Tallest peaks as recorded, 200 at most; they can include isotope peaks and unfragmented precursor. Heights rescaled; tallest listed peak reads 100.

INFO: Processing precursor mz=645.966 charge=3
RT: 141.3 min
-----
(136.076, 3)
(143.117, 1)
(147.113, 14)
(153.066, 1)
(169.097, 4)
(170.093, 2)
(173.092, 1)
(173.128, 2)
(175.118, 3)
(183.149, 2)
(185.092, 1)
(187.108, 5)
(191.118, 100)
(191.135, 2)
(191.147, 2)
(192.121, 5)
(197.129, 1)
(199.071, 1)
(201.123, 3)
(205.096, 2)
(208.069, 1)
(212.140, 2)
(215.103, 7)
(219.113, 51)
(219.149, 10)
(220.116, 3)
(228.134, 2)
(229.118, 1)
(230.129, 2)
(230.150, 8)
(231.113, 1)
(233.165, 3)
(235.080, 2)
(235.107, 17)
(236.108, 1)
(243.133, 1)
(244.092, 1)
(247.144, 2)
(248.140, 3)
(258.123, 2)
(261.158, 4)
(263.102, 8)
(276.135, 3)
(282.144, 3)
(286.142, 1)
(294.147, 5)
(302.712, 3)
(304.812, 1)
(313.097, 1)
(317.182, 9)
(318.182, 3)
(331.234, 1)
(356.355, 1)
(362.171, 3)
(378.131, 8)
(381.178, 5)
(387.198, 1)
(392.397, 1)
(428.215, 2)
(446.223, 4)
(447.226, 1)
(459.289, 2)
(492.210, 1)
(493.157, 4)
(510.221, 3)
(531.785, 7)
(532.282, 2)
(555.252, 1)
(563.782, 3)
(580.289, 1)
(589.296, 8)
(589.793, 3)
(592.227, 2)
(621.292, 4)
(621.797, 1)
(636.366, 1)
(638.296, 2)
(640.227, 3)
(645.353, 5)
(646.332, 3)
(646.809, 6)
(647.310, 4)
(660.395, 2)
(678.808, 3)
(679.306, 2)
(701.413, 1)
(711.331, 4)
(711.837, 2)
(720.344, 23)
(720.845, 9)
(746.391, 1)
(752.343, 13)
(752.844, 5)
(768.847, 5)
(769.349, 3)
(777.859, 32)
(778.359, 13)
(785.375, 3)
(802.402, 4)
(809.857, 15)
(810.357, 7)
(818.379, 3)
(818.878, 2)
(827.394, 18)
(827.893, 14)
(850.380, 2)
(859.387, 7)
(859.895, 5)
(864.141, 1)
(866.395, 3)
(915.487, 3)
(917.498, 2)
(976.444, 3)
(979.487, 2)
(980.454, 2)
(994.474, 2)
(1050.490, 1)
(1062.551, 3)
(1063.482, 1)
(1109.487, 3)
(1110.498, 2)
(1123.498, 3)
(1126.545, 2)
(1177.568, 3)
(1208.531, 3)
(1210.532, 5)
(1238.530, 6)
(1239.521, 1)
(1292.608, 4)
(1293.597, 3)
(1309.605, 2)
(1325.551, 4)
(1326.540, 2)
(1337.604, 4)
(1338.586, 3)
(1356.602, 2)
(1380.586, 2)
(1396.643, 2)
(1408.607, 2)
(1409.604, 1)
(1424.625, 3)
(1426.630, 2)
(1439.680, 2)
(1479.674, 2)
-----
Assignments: y1 = 147.11 | y2 = 294.15 | y3 = 381.18 | y4 = 510.22 | y7 = 866.40 | y8 = 979.49 | y9 = 1126.55 | y9²⁺ = 563.78 | y10²⁺ = 621.29 | y11 = 1356.60 | y11²⁺ = 678.81 | y12²⁺ = 752.34 | y13²⁺ = 809.86 | y14²⁺ = 859.39 | b2 = 219.11 | y2-CH4SO = 230.15 | y2-H2O = 276.14 | y3-CH4SO = 317.18 | y4-CH4SO = 446.22 | y4-H2O = 492.21 | y7-CH4SO = 802.40 | y8-CH4SO = 915.49 | y9-CH4SO = 1062.55 | y10-CH4SO²⁺ = 589.30 | y11-CH4SO = 1292.61 | y11-H2O = 1338.59 | y11-CH4SO²⁺ = 646.81 | y12-CH4SO = 1439.68 | y12-CH4SO²⁺ = 720.34 | y13-CH4SO²⁺ = 777.86 | y14-CH4SO²⁺ = 827.39 | y14-H2O²⁺ = 850.38 | a2 = 191.12 | internal VD-CO = 187.11 | internal VD = 215.10 | internal FV-CO = 219.15 | internal FI-CO = 233.17 | internal DF-CO = 235.11 | internal FV = 247.14 | internal FI = 261.16 | internal DF = 263.10 | internal FVD = 362.17 | internal DFD = 378.13 | internal DFDD = 493.16 | a2 13C = 192.12 | b2 13C = 220.12 | internal DF-CO 13C = 236.11 | y3-CH4SO 13C = 318.18 | y4-CH4SO 13C = 447.23 | y10-CH4SO²⁺ 13C = 589.79 | y10²⁺ 13C = 621.80 | y11-CH4SO²⁺ 13C = 647.31 | y11²⁺ 13C = 679.31 | y12-CH4SO²⁺ 13C = 720.85 | y12²⁺ 13C = 752.84 | y13-CH4SO²⁺ 13C = 778.36 | y13²⁺ 13C = 810.36 | y14-CH4SO²⁺ 13C = 827.89 | y14²⁺ 13C = 859.90
Putative IDs:
- AFVDFDDFIRAEESM(ox)K (prob. 99%)
Modified residues: oxidation on M15; Calculated monoisotopic mass: 1934.8720 Da; Backbone bonds with an ion: 12 of 15; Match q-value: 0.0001; From protein: Protein phosphatase ppm-1.G (ppm-1.G, P49595); Organism: Caenorhabditis elegans; Neutral mass: 1934.876 Da; Order taken from the database: A1-F2, R10-E12

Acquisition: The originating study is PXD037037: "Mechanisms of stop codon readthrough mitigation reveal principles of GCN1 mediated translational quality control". The study covers Caenorhabditis elegans and Homo sapiens. enzyme=trypsin. Run on Q Exactive HF, fragmented with HCD.